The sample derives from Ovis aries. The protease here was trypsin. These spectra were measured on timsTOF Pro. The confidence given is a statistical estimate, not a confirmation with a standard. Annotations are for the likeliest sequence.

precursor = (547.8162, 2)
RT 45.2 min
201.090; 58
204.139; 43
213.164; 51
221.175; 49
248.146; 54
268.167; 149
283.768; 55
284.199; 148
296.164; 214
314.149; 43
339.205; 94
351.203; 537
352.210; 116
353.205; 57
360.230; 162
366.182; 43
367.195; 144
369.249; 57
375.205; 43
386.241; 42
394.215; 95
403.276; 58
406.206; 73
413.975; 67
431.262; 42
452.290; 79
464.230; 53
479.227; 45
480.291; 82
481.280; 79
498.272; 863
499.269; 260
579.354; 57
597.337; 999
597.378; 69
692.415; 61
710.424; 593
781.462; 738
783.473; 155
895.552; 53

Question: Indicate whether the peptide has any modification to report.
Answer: No, none to report.

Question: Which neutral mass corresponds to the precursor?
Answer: (m/z − 1.00728) × 2 = 1093.618 Da.

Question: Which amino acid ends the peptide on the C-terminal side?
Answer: Lysine, symbol K.

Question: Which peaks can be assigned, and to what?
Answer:
* 201.09 = b2
* 284.20 = internal AIV
* 296.16 = b3-H2O
* 351.20 = y3
* 360.23 = internal IVF
* 367.20 = b4-H2O
* 369.25 = internal ALAI
* 394.22 = internal VFF
* 498.27 = y4
* 579.35 = b6-H2O
* 597.34 = y5
* 710.42 = y6
* 781.46 = y7

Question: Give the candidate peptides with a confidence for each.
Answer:
#1 EALAIVFFGK	confident, 99%

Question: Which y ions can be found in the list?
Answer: y3, y4, y5, y6 and y7.